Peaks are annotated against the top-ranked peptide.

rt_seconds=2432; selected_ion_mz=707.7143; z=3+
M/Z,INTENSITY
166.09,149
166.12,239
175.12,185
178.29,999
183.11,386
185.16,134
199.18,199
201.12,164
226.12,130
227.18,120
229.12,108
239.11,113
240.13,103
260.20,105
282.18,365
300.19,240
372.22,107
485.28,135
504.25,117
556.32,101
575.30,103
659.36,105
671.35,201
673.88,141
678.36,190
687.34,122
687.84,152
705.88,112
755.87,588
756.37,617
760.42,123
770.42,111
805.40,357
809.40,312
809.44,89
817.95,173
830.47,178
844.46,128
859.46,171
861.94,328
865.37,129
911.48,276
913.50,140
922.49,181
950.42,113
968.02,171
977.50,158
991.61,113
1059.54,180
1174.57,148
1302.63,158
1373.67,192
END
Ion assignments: 175.12 = y1 | 282.18 = b3-H2O | 300.19 = b3 | 678.36 = y6 | 687.34 = y12++ | 687.84 = y12++ isotope | 755.87 = y13++ | 756.37 = y13++ isotope | 805.40 = y14++ | 809.40 = y7 | 861.94 = y15++ | 911.48 = y16++ | 922.49 = y8 | 968.02 = y17++ | 1059.54 = y9 | 1174.57 = y10 | 1302.63 = y11 | 1373.67 = y12
Likeliest peptide: VSLVLVHAQDHLMTSMLAR (high)
Modifications: none; Calculated mass: 2120.1235 Da; Matched intensity: 46%; Cleavages seen: 13 of 18; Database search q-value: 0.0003; Protein: PTS system N,N'-diacetylchitobiose-specific EIIA component (chbA, P69793); Protein positions: 83-101

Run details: Organism of origin: Escherichia coli. The sample: run type: fraction series; strain: K12; material: affinity pull-down eluate from cell lysate; genotype: SPA-tagged nusG; treatment: anti-FLAG pull-down, bait NusG; extract: sulfo-SDA crosslinked tryptic peptides, peptide size exclusion fraction; fraction: SEC fraction 07. For digestion, trypsin was used. MS used: Orbitrap Fusion Lumos.